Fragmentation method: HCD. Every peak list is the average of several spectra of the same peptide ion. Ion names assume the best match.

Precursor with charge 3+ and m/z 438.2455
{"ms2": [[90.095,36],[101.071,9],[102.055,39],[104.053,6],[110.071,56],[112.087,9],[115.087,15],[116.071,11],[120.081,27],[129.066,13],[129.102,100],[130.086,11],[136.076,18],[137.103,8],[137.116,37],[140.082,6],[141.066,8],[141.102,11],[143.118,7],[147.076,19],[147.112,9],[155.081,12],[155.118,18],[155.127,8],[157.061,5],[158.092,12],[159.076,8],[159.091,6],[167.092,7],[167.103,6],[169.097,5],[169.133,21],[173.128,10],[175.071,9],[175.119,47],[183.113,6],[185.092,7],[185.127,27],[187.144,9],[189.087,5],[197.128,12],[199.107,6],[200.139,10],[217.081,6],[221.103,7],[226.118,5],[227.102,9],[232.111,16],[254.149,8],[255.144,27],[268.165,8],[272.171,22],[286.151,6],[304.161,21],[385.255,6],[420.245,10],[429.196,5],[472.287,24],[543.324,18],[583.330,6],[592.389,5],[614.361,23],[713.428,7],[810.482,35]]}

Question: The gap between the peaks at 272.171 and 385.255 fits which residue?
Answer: Subtraction gives 113.084, which matches the residue mass of leucine or isoleucine (L/I) (113.084).

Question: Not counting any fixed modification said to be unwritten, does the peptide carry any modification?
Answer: No, nothing to report.

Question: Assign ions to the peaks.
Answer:
- Imm-E, 102.055
- Imm-R-NH3, 112.087
- a2, 147.076
- b2-H2O, 157.061
- y1-NH3, 158.092
- b2, 175.071
- y1, 175.119
- y2-NH3, 255.144
- int. PVA, 268.165
- y2, 272.171
- y3, 385.255
- y4, 472.287
- y5, 543.324
- y6, 614.361
- y7, 713.428
- y8, 810.482

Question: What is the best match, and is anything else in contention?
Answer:
- SSEAKPVAASLPR | 99%